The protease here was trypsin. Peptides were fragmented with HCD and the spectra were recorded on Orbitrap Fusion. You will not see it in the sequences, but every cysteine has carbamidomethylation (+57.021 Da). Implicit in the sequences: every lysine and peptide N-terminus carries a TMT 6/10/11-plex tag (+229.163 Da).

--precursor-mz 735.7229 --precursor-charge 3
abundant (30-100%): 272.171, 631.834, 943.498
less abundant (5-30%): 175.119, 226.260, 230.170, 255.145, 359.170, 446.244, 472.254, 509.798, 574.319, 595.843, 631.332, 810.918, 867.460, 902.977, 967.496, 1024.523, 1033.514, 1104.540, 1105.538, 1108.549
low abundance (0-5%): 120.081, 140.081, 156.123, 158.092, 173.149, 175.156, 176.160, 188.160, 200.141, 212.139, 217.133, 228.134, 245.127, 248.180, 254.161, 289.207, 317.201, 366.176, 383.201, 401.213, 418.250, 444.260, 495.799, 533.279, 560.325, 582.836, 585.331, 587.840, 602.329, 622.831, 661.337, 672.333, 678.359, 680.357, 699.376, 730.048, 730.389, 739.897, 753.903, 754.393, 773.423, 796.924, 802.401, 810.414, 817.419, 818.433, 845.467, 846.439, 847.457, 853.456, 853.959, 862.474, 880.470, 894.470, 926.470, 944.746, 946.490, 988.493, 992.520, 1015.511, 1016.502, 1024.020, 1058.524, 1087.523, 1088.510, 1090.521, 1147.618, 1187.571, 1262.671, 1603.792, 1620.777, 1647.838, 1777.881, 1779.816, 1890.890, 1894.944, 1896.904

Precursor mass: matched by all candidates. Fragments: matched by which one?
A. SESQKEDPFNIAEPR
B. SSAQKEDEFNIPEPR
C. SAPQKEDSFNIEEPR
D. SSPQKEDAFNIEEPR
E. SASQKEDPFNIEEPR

SESQKEDPFNIAEPR, listed as A.

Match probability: 99%
Assigned peaks: 175.119 (y1), 272.171 (y2), 401.213 (y3), 472.254 (y4), 585.331 (y5), 699.376 (y6), 846.439 (y7), 943.498 (y8), 1058.524 (y9), 1187.571 (y10), 880.470 (y13^2), 317.201 (b1), 446.244 (b2), 533.279 (b3), 661.337 (b4), 509.798 (b5^2), 1147.618 (b6), 574.319 (b6^2), 1262.671 (b7), 631.834 (b7^2), 680.357 (b8^2), 753.903 (b9^2), 810.918 (b10^2), 867.460 (b11^2), 902.977 (b12^2), 967.496 (b13^2), 158.092 (y1-NH3), 254.161 (y2-H2O), 255.145 (y2-NH3), 383.201 (y3-H2O), 926.470 (y8-NH3), 622.831 (b7-H2O^2), 1603.792 (b10-NH3), 802.401 (b10-NH3^2), 894.470 (b12-NH3^2), 289.207 (a1), 418.250 (a2), 730.048 (parent-NH3^3), 200.141 (int(NI-CO)), 217.133 (int(PF-CO)), 228.134 (int(NI)), 245.127 (int(PF)), 359.170 (int(PFN)), 602.329 (int(KED)), 672.333 (int(PFNIAE)), 730.389 (int(QKED)), 120.081 (F immonium), 230.170 (intact tag)